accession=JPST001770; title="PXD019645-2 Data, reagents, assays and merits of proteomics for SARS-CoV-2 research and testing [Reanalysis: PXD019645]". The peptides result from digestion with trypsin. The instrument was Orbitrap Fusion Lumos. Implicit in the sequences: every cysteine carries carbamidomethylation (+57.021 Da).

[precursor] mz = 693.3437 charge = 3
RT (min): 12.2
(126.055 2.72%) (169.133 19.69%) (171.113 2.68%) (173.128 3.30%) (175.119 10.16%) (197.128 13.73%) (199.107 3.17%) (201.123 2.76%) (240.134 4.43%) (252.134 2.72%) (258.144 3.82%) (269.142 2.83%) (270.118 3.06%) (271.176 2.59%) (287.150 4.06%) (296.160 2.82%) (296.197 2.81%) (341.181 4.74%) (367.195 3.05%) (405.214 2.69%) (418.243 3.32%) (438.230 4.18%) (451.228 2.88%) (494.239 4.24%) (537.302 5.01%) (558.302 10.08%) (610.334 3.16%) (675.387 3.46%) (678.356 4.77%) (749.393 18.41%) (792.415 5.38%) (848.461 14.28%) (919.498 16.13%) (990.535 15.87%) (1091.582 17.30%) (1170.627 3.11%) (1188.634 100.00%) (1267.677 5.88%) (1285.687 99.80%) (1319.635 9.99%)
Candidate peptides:
1. QWLTVMPAEETPHPWQK (confidence 0.60)
2. another sequence or form (confidence 0.40)
Marked peaks: 258.144 y2-NH3+, 287.150 a2+, 438.230 y7-H2O++, 558.302 y4+, 610.334 b5-H2O+, 792.415 y6+, 1319.635 y11+